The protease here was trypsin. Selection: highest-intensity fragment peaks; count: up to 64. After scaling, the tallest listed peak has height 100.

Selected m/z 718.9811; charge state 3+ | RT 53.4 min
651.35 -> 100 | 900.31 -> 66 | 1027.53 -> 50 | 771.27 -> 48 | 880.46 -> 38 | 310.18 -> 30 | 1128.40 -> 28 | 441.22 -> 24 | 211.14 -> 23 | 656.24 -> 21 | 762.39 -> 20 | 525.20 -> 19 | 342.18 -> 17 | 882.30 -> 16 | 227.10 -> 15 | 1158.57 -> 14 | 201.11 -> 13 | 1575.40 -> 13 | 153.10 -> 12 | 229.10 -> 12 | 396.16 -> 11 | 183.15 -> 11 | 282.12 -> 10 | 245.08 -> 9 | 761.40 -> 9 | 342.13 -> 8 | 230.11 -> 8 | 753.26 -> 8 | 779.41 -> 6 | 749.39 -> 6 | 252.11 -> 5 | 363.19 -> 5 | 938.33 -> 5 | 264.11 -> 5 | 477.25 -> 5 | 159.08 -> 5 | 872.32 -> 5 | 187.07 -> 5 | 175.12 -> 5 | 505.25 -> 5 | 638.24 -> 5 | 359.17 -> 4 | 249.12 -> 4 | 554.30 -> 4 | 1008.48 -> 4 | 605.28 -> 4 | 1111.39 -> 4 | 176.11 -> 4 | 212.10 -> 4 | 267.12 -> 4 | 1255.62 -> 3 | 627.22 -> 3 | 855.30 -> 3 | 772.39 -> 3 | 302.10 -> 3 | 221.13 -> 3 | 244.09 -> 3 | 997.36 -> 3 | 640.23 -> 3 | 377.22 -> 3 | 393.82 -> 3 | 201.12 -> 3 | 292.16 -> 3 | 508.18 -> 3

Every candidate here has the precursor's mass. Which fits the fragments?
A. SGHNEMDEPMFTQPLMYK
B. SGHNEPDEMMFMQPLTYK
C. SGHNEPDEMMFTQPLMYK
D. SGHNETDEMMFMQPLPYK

Answer: A
Looking at matched b and y ions, we get 18 for A, 10 for B, 14 for C and 5 for D.

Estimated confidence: 0.99
Assignments: 183.15: internal PL-CO | 201.11: internal PM-CO | 211.14: internal PL | 212.10: internal TQ-H2O | 221.13: internal FT-CO | 227.10: internal EP | 229.10: internal PM | 230.11: internal TQ | 244.09: internal NE | 245.08: internal DE | 249.12: internal FT | 252.11: internal HN | 264.11: b3-H2O | 282.12: b3 | 292.16: y2-H2O | 310.18: y2 | 342.13: internal DEP | 342.18: internal PLM | 396.16: b4 | 441.22: y3 | 505.25: internal PLMY | 508.18: b5-NH3 | 525.20: b5 | 554.30: y4 | 605.28: internal PMFTQ | 638.24: b11++ | 651.35: y5 | 656.24: b6 | 753.26: b7-H2O | 762.39: y6-NH3 | 771.27: b7 | 779.41: y6 | 872.32: a8 | 880.46: y7 | 882.30: b8-H2O | 900.31: b8 | 997.36: b9 | 1027.53: y8 | 1128.40: b10 | 1158.57: y9 | 1255.62: y10
Likely co-fragmented peptide: DADEMQSWISEK (2+, m/z 719.81): 187.07: b2 | 302.10: b3 | 363.19: y3 | 749.39: y6 | 1008.48: y8